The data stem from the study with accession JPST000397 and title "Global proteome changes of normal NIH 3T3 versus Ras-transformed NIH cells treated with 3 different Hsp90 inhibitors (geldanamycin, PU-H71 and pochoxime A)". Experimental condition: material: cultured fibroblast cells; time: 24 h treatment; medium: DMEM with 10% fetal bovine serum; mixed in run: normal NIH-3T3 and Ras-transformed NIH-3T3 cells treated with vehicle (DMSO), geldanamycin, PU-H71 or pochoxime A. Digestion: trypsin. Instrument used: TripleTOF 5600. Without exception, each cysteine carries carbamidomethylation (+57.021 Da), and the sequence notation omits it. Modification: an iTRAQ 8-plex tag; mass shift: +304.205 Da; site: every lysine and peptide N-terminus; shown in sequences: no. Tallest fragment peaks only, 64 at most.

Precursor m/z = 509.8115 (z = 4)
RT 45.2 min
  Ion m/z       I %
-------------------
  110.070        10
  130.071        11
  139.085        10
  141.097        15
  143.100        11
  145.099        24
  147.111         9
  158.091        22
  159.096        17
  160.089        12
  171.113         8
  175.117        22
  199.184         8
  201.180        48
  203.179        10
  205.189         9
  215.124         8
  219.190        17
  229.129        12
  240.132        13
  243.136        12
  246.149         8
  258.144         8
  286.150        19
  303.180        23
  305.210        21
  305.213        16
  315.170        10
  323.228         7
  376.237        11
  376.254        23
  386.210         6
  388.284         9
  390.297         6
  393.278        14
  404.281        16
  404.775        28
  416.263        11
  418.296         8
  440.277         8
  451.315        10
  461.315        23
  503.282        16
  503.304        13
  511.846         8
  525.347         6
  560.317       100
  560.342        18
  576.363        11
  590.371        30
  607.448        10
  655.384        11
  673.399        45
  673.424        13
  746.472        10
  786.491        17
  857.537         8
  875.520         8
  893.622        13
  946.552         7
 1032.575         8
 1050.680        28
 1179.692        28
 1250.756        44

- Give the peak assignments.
  y6 560.317 | y7 673.399 | b6 1250.756 | b5 2+ 590.371 | b2 2+ 404.775 | b4 1050.680 | y3 303.180 | b1 376.254 | b3 2+ 461.315 | y1-NH3 158.091 | y1 175.117 | y3-NH3 286.150 | y8 786.491 | cleaved tag 305.213 | b7-H2O 2+ 673.424 | a3 893.622 | internal LE 243.136 | y2-NH3 229.129 | y7-H2O 655.384 | y4 416.263 | internal GSIG 315.170 | internal LGS 258.144 | internal LG 171.113 | y9 857.537

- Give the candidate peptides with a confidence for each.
  AKLEEAILGSIGAR - 99%

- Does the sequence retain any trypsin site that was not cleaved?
  Missed sites: 1, after K2.

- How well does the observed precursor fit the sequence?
  We calculate m/z 509.8136, so the error is -4.0 ppm.

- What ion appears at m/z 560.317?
  m/z 560.317 is labelled y6, which refers to the last 6 residues (GSIGAR), charge 1+.

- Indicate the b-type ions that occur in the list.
  b1, b2, b3, b4, b5 and b6.